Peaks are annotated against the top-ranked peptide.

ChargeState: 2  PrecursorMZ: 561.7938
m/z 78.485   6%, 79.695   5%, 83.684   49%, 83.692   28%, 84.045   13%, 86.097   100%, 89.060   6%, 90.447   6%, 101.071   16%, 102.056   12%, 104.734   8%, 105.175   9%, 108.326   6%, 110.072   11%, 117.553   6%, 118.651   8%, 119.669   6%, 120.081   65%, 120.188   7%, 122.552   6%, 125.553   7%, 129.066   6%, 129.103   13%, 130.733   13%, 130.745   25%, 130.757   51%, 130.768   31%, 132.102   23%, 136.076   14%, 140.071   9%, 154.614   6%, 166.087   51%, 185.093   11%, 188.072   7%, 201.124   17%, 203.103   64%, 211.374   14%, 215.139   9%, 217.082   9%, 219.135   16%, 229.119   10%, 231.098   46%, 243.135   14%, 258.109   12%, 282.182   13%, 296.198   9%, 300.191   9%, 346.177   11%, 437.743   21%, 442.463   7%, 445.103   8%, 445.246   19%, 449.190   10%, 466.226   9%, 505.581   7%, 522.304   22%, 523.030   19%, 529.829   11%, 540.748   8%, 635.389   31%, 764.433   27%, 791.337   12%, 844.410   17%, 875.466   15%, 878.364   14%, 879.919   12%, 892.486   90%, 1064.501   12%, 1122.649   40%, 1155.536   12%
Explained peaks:
84.05 → imm. E-H2O
86.10 → imm. L/I
101.07 → imm. Q
102.06 → imm. E
120.08 → imm. F
166.09 → y1+
201.12 → internal SL
203.10 → a2+
215.14 → internal EI-CO
231.10 → b2+
243.14 → internal EI
258.11 → internal EQ
437.74 → y7-H2O++
522.30 → y4+
635.39 → y5+
764.43 → y6+
844.41 → b7+
875.47 → y7-NH3+
892.49 → y7+
Candidate peptides:
#1 TEQEIRSLF, 99%
PTMs: none; Molecular formula: C49H79N13O17; Mass error: +1.2 ppm; Share of listed intensity explained: 49%; Neutral mass: 1121.573 Da; Order not shown by the fragments: T1-E2, R6-S7

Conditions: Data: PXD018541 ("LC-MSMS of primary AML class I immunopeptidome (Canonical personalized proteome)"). Species: Homo sapiens. Conditions of this sample: material: xenograft tumor from NSG mouse; clinical group: acute myeloid leukemia; extract: MHC class I peptides. Take into account that no protease digestion was applied to these peptides. Data acquired on Q Exactive HF.